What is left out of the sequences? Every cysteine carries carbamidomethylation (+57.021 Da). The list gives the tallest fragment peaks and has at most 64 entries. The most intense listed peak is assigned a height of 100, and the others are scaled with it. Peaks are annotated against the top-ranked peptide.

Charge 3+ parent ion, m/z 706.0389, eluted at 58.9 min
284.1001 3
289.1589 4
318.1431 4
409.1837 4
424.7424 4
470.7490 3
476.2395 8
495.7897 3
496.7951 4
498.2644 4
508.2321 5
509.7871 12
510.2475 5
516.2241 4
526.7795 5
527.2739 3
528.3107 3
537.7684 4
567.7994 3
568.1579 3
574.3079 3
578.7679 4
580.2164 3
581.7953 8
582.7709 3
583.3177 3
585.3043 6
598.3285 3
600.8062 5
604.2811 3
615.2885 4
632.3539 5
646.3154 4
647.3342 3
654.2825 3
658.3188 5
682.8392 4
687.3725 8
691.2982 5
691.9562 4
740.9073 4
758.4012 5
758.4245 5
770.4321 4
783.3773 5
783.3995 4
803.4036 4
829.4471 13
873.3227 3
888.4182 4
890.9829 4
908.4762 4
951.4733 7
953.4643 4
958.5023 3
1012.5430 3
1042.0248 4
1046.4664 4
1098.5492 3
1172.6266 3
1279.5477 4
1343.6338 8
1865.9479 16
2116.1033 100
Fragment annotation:
y4: 498.2644
y7 +GEV: 783.3773
y9 +PA: 951.4733
y9++: 476.2395
y10 +F: 1098.5492
y18: 1865.9479
b8++: 424.7424
b10++ +GI: 509.7871
b11++ +F: 583.3177
b11-H2O++: 574.3079
b14-NH3++: 687.3725
precursor: 2116.1033
Matches:
- HLSDGKPLGIFPAGEVSTYK | high
Formula: C97H150N24O29; Calculated monoisotopic mass: 2115.1001 Da; Bonds covered: 6 of 19; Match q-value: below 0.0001; Residues whose order the peaks leave open: H1-L2, S3-L8, G9-I10, P12-A13, G14-V16, S17-K20

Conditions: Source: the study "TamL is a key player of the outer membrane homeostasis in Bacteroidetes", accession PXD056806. The analysed material came from Flavobacterium johnsoniae. Recorded for this sample: medium: CYE medium. Proteins were proteolysed with trypsin. What were the spectra measured on? timsTOF Pro.